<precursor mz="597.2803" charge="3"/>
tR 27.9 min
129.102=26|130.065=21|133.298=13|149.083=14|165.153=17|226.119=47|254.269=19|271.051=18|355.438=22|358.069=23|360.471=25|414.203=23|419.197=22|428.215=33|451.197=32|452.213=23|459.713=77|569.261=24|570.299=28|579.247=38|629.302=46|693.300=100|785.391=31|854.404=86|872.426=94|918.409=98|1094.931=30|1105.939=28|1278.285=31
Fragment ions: y3 (451.197), y4 (579.247), y5 (693.300), y7 (918.409), y7(2+) (459.713), b5 (570.299), b7 (785.391), b8 (872.426), y5-64 (629.302), b8-18 (854.404), internal-PQ (226.119)
First choice: KPASWSQSPQNQEM[Oxidation]R
Estimated probability: 90%
Formula: C74H116N24O26S; Calculated mass: 1788.8213 Da; Precursor mass error: -1.3 ppm; Protein's organism: Homo sapiens; Precursor neutral mass: 1788.819 Da; Order not shown by the fragments: K1-W5, S6-Q7, P9-Q10, E13-R15

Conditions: organism=Homo sapiens. The digestion used trypsin. Peptides were fragmented with HCD.